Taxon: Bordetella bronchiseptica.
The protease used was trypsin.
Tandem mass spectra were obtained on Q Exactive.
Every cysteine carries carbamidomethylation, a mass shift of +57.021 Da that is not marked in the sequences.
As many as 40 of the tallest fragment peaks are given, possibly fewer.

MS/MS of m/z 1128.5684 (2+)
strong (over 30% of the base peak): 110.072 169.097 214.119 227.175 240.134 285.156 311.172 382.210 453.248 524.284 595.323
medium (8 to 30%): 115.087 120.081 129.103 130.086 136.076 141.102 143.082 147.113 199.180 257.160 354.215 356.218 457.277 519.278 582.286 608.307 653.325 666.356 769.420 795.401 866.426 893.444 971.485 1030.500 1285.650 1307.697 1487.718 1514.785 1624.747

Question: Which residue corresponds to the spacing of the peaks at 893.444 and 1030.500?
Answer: The interval measures 137.056 and matches histidine (H), residue mass 137.059.

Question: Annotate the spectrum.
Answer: 147.113 y1+ +K; 608.307 y6+; 893.444 y9+ +GLD; 1030.500 y10+ +H; 1285.650 y13+ +GVV; 1487.718 y15+ +SD; 227.175 b2+ +LL; 356.218 b3+ +E; 519.278 b4+ +Y; 769.420 b6+ +LH; 971.485 b8+ +SD; 129.103 y1-H2O+; 130.086 y1-NH3+; 199.180 a2+; 110.072 imm(H); 136.076 imm(Y)

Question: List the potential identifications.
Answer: LLEYLHSDGVVHGLDMATSAK (secure, 99%)

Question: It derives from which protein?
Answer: Diaminobutyrate--2-oxoglutarate transaminase (ectB, Q7WHI8), residues 63 to 83.

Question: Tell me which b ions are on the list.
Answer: b2, b3, b4, b6 and b8.

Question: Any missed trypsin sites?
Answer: No missed sites.